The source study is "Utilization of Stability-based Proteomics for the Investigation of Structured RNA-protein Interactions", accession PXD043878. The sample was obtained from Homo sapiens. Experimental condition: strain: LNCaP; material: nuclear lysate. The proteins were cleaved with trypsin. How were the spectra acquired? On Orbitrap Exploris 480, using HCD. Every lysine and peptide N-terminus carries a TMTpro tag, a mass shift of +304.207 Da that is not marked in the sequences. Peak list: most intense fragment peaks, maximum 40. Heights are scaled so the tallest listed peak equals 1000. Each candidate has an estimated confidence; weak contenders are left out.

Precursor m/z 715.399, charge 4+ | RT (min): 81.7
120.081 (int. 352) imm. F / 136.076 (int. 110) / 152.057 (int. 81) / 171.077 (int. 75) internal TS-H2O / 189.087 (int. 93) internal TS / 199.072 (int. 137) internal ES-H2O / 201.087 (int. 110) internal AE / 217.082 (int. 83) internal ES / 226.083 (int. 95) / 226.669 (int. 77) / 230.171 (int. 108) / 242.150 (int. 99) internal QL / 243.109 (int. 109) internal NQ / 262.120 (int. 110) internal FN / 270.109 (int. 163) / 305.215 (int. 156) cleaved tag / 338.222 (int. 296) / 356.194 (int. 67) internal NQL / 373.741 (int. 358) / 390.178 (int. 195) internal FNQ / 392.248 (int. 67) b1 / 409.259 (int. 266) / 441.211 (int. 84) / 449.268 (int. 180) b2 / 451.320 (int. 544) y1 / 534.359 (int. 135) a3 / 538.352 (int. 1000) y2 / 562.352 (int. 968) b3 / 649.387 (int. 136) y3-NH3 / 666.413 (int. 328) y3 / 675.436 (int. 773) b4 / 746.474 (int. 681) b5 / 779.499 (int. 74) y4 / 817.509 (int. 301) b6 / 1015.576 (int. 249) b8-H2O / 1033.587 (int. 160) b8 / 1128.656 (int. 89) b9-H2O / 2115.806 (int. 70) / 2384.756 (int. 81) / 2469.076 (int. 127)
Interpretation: SGILAAESIFNQLTSENLQSK
Confidence in the match: high
Alternative assignments: none
Modified residues: only the fixed ones; Elemental formula: C113[13C]14H210N28[15N]4O41; Calculated monoisotopic mass: 2857.5682 Da; Intensity explained: 79%; Cleavages seen: 11 of 20; Measured neutral mass: 2857.567 Da; Order taken from the database: E7-S8, I9-N17